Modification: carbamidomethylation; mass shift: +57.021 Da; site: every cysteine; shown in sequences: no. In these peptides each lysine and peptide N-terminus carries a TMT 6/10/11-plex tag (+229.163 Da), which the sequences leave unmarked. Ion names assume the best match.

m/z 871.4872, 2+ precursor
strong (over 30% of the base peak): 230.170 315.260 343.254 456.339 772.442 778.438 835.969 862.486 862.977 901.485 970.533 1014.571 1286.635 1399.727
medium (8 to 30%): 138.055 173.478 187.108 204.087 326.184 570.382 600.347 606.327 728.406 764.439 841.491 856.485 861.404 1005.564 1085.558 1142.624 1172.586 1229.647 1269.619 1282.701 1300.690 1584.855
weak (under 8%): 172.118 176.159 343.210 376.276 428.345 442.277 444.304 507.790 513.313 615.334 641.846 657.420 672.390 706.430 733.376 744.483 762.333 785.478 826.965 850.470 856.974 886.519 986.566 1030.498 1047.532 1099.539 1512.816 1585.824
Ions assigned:
* 187.108 = y2
* 230.170 = tag ion
* 315.260 = a1
* 326.184 = y3-NH3
* 343.210 = y3
* 343.254 = b1
* 428.345 = a2
* 442.277 = y4
* 456.339 = b2
* 513.313 = y5
* 570.382 = b3
* 600.347 = y6
* 657.420 = b4
* 728.406 = y7
* 772.442 = b5
* 778.438 = b12^2
* 826.965 = b13^2
* 841.491 = y8
* 862.486 = precursor-H2O^2
* 862.977 = precursor-NH3^2
* 901.485 = b6
* 970.533 = y9
* 1014.571 = b7
* 1085.558 = y10
* 1142.624 = b8
* 1172.586 = y11
* 1229.647 = b9
* 1269.619 = y12-NH3
* 1282.701 = b10-H2O
* 1286.635 = y12
* 1300.690 = b10
* 1399.727 = y13
Likeliest peptide: LINSDEIQSAVRPA
ID confidence: 0.99
Alternative assignments: none
Formula: C72[13C]4H129N20[15N]O25
Mass error: +1.5 ppm
Bond coverage: 13 of 13
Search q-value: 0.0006
Organism: Chlamydomonas reinhardtii
Measured neutral mass: 1740.960 Da
Termini: one end was not made by the enzyme

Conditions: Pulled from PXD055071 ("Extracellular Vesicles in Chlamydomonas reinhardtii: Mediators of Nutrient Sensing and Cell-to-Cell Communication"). Sample species: Chlamydomonas reinhardtii. The sample: material: extracellular vesicles from culture medium. Protease: trypsin. Fragment spectra were generated by HCD and measured on Orbitrap Fusion.